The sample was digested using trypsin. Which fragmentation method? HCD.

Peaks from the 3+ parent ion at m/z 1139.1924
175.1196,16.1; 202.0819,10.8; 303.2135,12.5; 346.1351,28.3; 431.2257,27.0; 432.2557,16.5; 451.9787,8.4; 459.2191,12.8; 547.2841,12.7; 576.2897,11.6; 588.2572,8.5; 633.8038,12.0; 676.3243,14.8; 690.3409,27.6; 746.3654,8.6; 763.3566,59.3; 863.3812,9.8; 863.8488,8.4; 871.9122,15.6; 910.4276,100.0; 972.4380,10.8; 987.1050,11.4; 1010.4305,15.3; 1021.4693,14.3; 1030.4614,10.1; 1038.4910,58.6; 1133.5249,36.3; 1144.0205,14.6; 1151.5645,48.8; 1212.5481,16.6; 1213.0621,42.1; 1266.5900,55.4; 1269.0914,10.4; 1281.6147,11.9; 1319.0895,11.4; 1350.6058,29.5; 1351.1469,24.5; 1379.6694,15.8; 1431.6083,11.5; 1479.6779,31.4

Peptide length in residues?
29 residues.

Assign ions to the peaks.
* 175.1196 = y1+
* 202.0819 = int SN
* 303.2135 = y2+
* 346.1351 = b4+
* 431.2257 = a5+
* 432.2557 = y3+
* 459.2191 = b5+
* 547.2841 = y4+
* 576.2897 = y9++
* 588.2572 = b6+
* 633.8038 = y10++
* 676.3243 = y5+
* 690.3409 = y11++
* 763.3566 = y6+
* 871.9122 = y14++
* 910.4276 = y7+
* 972.4380 = y16++
* 1010.4305 = b18-NH3++
* 1021.4693 = y8-NH3+
* 1038.4910 = y8+
* 1133.5249 = prec-NH3+++
* 1144.0205 = y19++
* 1151.5645 = y9+
* 1212.5481 = y20++
* 1266.5900 = y10+
* 1269.0914 = y21++
* 1350.6058 = y22++
* 1379.6694 = y11+

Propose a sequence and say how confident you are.
#1 SGSNIEQYIHDLDSNSFELDLQFSEDEKR, probability 99%

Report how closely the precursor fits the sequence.
That is an error of +1.9 ppm, since the calculated m/z is 1139.1902.

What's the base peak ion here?
The ion y7+ gives the peak at m/z 910.4276; it corresponds to the last 7 residues (FSEDEKR), charge 1+.

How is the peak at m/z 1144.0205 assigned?
mz=1144.0205; ion=y19++; description=the last 19 residues (DLDSNSFELDLQFSEDEKR), charge 2+

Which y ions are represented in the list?
y1, y2, y3, y4, y5, y6, y7, y8, y9, y10, y11, y14, y16, y19, y20, y21 and y22.